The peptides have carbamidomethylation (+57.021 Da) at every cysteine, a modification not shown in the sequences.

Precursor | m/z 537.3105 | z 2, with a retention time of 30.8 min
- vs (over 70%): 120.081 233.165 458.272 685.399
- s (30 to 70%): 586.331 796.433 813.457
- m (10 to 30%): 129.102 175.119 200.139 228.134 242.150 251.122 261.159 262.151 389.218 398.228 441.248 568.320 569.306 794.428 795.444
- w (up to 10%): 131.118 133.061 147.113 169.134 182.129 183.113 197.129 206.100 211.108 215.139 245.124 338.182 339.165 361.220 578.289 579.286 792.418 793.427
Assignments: imm. F (120.081), PV-CO internal (169.134), y(1) (175.119), PV internal (197.129), QV-CO internal (200.139), QV internal (228.134), a(2) (233.165), LQ internal (242.150), y(2)-NH3 (245.124), b(2) (261.159), y(2) (262.151), y(3) (361.220), b(3) (389.218), y(7)-H2O++ (398.228), y(4)-NH3 (441.248), y(4) (458.272), y(5)-H2O (568.320), y(5)-NH3 (569.306), y(5) (586.331), y(6) (685.399), b(7)-NH3 (795.444), y(7)-NH3 (796.433), y(7) (813.457)
Top candidate: FLQVQPVSR
How sure: very high
Calculated mass: 1072.6029 Da
Matched intensity: 84%
Cleavages seen: 7 of 8
Order taken from the database: F1-L2

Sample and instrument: Experimental condition: run type: standard. Fragmentation technique: HCD. Sample: chemically synthesised peptides.